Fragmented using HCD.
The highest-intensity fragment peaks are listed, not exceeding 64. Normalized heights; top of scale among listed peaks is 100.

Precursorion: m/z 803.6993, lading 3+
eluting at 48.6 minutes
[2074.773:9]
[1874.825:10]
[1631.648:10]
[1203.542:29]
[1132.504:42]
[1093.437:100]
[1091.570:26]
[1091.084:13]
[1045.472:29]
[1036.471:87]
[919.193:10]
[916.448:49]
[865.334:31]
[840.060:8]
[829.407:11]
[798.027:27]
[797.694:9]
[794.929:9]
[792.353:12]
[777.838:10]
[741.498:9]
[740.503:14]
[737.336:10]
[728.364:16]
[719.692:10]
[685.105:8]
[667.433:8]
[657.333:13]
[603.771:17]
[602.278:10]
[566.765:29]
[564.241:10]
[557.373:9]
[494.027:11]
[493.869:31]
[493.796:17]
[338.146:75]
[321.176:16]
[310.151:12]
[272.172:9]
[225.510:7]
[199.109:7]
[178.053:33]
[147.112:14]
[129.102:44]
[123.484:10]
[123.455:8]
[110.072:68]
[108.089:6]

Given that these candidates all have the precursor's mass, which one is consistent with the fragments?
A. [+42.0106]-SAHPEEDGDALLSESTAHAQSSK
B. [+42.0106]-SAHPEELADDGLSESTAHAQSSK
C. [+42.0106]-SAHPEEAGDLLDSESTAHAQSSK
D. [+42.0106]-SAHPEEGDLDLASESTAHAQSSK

The answer is D.

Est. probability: 99%
Marked peaks: 147.112 -> y1 | 321.176 -> y3 | 657.333 -> y6 | 728.364 -> y7 | 829.407 -> y8 | 916.448 -> y9 | 1045.472 -> y10 | 1132.504 -> y11 | 566.765 -> y11++ | 1203.542 -> y12 | 602.278 -> y12++ | 1036.471 -> y20++ | 338.146 -> b3 | 564.241 -> b5 | 865.334 -> b8 | 1093.437 -> b10 | 603.771 -> b11++ | 129.102 -> y1-H2O | 310.151 -> a3 | 797.694 -> precursor-H2O+++ | 798.027 -> precursor-NH3+++ | 110.072 -> Imm-H